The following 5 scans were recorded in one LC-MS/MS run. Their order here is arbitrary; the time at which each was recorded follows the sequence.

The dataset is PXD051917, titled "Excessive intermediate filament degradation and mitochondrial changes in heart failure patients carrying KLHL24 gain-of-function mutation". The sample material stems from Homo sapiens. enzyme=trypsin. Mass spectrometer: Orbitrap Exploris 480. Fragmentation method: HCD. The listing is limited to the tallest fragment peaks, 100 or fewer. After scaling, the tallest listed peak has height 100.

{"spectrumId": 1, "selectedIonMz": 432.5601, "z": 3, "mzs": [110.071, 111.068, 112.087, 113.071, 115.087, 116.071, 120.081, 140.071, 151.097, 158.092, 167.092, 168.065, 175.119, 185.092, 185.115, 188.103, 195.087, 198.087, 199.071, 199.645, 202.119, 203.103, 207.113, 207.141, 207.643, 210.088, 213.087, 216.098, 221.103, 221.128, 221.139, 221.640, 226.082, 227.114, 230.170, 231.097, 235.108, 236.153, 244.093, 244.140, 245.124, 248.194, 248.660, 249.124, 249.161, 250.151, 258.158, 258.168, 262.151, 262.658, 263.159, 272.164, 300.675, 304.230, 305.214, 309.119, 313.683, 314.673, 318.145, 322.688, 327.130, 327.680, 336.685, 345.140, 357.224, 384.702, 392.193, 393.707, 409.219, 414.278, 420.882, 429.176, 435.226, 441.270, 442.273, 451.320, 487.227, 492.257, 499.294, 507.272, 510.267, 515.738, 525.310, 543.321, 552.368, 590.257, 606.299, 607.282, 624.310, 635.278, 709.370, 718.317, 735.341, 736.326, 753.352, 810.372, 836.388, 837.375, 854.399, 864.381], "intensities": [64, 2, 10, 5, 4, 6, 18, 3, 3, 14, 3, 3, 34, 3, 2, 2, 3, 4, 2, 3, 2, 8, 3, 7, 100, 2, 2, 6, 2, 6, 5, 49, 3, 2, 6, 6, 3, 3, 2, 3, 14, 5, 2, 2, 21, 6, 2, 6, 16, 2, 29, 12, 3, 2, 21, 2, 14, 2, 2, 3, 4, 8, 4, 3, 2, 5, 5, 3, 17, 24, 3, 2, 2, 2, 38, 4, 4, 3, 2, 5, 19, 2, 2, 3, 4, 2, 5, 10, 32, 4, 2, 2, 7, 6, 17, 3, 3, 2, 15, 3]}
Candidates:
- [TMTpro]-HTENTFSR | 99%
Peak assignments: 175.119: y(1), 262.151: y(2), 409.219: y(3), 510.267: y(4), 624.310: y(5), 753.352: y(6), 854.399: y(7), 442.273: b(1), 221.640: b(1)^2, 543.321: b(2), 272.164: b(2)^2, 336.685: b(3)^2, 393.707: b(4)^2, 158.092: y(1)-NH3, 244.140: y(2)-H2O, 245.124: y(2)-NH3, 392.193: y(3)-NH3, 492.257: y(4)-H2O, 606.299: y(5)-H2O, 607.282: y(5)-NH3, 735.341: y(6)-H2O, 736.326: y(6)-NH3, 836.388: y(7)-H2O, 837.375: y(7)-NH3, 525.310: b(2)-H2O, 263.159: b(2)-H2O^2, 327.680: b(3)-H2O^2, 384.702: b(4)-H2O^2, 435.226: b(5)-H2O^2, 414.278: a(1), 188.103: internal-NT-CO, 198.087: internal-NT-H2O, 203.103: internal-TE-CO, 207.113: internal-FS-CO, 213.087: internal-TE-H2O, 216.098: internal-NT, 221.128: internal-TF-CO, 226.082: internal-EN-H2O, 231.097: internal-TE, 235.108: internal-FS, 244.093: internal-EN, 249.124: internal-TF, 327.130: internal-TEN-H2O, 345.140: internal-TEN, 110.071: imm(H), 112.087: imm(R-NH3), 120.081: imm(F), 305.214: whole tag
Recorded at 40.7 min

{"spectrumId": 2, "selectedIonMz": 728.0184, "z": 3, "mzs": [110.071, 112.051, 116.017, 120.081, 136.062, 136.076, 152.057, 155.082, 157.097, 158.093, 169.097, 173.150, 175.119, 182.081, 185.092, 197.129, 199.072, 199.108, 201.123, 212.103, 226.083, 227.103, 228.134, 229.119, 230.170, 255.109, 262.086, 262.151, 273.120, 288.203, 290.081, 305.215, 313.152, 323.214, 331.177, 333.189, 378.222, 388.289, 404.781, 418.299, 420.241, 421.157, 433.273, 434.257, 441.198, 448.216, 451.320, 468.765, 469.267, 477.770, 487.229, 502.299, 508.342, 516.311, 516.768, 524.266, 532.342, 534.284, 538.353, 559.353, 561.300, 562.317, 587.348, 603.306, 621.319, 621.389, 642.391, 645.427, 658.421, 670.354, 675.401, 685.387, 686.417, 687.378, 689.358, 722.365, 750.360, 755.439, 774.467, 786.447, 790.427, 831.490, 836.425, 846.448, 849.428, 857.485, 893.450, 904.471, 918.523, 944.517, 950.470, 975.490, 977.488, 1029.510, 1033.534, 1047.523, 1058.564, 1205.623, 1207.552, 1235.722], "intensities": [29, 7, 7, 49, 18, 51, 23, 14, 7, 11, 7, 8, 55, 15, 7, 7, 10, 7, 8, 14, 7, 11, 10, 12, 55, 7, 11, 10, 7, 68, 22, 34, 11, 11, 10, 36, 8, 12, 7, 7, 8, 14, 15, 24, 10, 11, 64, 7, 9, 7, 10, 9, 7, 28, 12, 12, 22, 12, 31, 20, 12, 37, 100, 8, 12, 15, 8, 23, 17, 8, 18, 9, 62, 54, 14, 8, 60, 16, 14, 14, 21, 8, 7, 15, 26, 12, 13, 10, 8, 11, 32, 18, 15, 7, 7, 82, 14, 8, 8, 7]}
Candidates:
- [TMTpro]-PGGAVC[Carbamidomethyl]EC[Carbamidomethyl]PGGFQLDASR | 99%
Peak assignments: 175.119: y(1), 262.151: y(2), 333.189: y(3), 448.216: y(4), 561.300: y(5), 689.358: y(6), 836.425: y(7), 893.450: y(8), 950.470: y(9), 1047.523: y(10), 524.266: y(10)^2, 1207.552: y(11), 516.311: b(3), 587.348: b(4), 686.417: b(5), 846.448: b(6), 975.490: b(7), 158.093: y(1)-NH3, 1029.510: y(10)-H2O, 559.353: a(4), 658.421: a(5), 212.103: internal-PGG, 228.134: internal-GAV, 487.229: internal-PGGFQ, 120.081: imm(F), 305.215: whole tag
Recorded at 86.6 min

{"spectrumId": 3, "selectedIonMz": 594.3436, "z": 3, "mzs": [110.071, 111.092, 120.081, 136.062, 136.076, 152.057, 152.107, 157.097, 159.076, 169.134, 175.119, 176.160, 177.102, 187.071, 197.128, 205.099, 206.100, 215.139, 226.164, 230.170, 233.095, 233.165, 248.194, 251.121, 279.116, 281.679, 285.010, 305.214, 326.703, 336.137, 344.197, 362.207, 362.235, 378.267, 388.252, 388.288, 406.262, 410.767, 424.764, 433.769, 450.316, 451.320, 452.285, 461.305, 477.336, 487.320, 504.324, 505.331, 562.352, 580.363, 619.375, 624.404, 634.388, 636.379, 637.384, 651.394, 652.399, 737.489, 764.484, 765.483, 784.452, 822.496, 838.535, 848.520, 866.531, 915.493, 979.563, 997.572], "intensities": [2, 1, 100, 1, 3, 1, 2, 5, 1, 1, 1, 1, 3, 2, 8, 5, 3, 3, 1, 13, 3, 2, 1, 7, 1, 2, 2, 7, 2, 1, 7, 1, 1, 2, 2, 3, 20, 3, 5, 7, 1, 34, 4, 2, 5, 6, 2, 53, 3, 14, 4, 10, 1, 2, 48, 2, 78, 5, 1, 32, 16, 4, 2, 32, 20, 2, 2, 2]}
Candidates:
- [TMTpro]-TVFLTMFGEK[TMTpro] | 99%
Peak assignments: 451.320: y(1), 226.164: y(1)^2, 580.363: y(2), 637.384: y(3), 784.452: y(4), 915.493: y(5), 406.262: b(1), 505.331: b(2), 652.399: b(3), 765.483: b(4), 866.531: b(5), 997.572: b(6), 562.352: y(2)-H2O, 281.679: y(2)-H2O^2, 619.375: y(3)-H2O, 487.320: b(2)-H2O, 634.388: b(3)-H2O, 848.520: b(5)-H2O, 979.563: b(6)-H2O, 378.267: a(1), 477.336: a(2), 624.404: a(3), 737.489: a(4), 838.535: a(5), 159.076: internal-GE-CO, 177.102: internal-FG-CO, 187.071: internal-GE, 197.128: internal-LT-H2O, 205.099: internal-FG, 215.139: internal-LT, 233.095: internal-TM, 251.121: internal-MF-CO, 279.116: internal-MF, 336.137: internal-MFG, 344.197: internal-FLT-H2O, 362.207: internal-FLT, 120.081: imm(F), 305.214: whole tag
Recorded at 126.9 min

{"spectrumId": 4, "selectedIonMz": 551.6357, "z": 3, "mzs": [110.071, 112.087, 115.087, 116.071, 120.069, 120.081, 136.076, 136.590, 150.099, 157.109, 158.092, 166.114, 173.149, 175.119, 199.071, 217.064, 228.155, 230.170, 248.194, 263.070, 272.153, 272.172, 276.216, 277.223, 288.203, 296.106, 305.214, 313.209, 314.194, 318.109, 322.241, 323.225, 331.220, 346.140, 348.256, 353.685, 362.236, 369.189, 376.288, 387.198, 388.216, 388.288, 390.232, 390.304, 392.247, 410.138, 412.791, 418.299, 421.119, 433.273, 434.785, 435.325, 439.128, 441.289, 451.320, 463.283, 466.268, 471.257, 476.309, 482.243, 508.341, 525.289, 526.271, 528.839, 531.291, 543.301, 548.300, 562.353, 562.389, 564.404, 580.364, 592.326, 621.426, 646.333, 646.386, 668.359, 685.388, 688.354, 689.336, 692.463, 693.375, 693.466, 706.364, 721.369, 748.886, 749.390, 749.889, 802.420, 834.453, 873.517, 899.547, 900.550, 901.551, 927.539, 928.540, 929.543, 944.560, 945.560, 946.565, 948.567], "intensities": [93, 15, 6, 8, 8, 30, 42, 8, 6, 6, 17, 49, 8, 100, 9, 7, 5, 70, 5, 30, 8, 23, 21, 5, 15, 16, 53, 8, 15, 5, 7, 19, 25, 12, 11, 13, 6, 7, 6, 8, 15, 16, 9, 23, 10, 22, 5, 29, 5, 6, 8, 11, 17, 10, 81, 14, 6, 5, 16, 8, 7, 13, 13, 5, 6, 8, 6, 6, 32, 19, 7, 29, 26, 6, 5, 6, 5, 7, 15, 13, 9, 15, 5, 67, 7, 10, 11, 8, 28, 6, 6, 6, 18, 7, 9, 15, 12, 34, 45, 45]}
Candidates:
- [TMTpro]-SAEELIYPDRR | 99%
Peak assignments: 175.119: y(1), 331.220: y(2), 166.114: y(2)^2, 543.301: y(4), 272.153: y(4)^2, 706.364: y(5), 353.685: y(5)^2, 531.291: y(8)^2, 392.247: b(1), 463.283: b(2), 592.326: b(3), 721.369: b(4), 834.453: b(5), 157.109: y(1)-H2O, 158.092: y(1)-NH3, 313.209: y(2)-H2O, 314.194: y(2)-NH3, 525.289: y(4)-H2O, 526.271: y(4)-NH3, 688.354: y(5)-H2O, 689.336: y(5)-NH3, 802.420: y(6)-NH3, 693.375: a(4), 369.189: internal-PDR, 112.087: imm(R-NH3), 136.076: imm(Y), 305.214: whole tag
Recorded at 75.5 min

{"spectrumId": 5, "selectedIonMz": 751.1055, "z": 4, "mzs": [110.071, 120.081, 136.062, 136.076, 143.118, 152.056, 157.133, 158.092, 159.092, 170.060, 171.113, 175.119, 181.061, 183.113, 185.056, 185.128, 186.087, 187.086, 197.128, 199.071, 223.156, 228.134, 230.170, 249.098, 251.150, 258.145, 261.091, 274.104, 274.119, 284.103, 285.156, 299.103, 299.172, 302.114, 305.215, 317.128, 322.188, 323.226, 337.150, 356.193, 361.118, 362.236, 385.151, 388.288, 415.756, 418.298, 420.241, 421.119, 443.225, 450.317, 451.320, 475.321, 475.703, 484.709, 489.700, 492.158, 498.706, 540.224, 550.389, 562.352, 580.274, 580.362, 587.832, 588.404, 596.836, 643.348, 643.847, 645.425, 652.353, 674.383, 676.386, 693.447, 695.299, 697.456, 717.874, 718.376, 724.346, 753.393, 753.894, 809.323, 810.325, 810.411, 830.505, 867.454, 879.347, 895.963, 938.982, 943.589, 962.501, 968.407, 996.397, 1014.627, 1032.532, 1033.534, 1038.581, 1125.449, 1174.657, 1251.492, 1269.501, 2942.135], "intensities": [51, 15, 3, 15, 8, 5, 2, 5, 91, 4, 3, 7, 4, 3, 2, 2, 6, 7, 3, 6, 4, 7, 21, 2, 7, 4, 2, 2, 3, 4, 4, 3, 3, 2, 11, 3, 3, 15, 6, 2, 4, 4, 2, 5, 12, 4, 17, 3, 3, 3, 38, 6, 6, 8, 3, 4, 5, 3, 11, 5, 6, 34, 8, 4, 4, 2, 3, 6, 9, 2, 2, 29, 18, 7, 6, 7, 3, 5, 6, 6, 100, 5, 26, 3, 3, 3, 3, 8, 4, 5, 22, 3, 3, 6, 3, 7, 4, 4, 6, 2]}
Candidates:
- [TMTpro]-DC[Carbamidomethyl]DDWESGLNAMEC[Carbamidomethyl]ALHLEK[TMTpro] | 99%
Peak assignments: 451.320: y(1), 580.362: y(2), 693.447: y(3), 830.505: y(4), 415.756: y(4)^2, 943.589: y(5), 1014.627: y(6), 1174.657: y(7), 587.832: y(7)^2, 652.353: y(8)^2, 717.874: y(9)^2, 753.393: y(10)^2, 810.411: y(11)^2, 938.982: y(14)^2, 420.241: b(1), 580.274: b(2), 695.299: b(3), 810.325: b(4), 996.397: b(5), 1125.449: b(6), 1269.501: b(8), 562.352: y(2)-H2O, 643.348: y(8)-H2O^2, 1251.492: b(8)-H2O, 968.407: a(5), 143.118: internal-GL-CO, 157.133: internal-AL-CO, 158.092: internal-NA-CO, 171.113: internal-GL, 185.128: internal-AL, 186.087: internal-NA, 223.156: internal-LH-CO, 228.134: internal-LN, 251.150: internal-LH, 258.145: internal-SGL, 261.091: internal-ME, 274.104: internal-ESG, 274.119: internal-DW-CO, 285.156: internal-GLN, 299.172: internal-LNA, 302.114: internal-DW, 317.128: internal-NAM, 322.188: internal-ALH, 356.193: internal-GLNA, 361.118: internal-EC[Carbamidomethyl]A, 421.119: internal-MEC[Carbamidomethyl], 492.158: internal-AMEC[Carbamidomethyl], 110.071: imm(H), 159.092: imm(W), 305.215: whole tag, 643.847: y(8)-H2O^2 iso1, 718.376: y(9)^2 iso1, 753.894: y(10)^2 iso1
Recorded at 128.1 min